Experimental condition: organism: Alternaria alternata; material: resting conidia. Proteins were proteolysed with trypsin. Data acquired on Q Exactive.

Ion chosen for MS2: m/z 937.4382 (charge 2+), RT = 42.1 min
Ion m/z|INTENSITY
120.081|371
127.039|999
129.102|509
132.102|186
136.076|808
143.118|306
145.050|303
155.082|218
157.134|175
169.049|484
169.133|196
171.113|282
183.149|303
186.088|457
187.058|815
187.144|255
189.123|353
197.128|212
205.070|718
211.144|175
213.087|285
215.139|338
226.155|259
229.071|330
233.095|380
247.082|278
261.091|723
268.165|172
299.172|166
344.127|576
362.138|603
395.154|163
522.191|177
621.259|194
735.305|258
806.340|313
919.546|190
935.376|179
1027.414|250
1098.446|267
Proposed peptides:
#1 METLYEGPHDDVNAIGI	0.70
Annotated peaks: 136.08 is imm(Y), 261.09 is b2+, 362.14 is b3+, 344.13 is b3-H2O+, 233.10 is a2+, 189.12 is y2+, 806.34 is b7-H2O+, 171.11 is y2-H2O+, 132.10 is y1+, 299.17 is int. NAI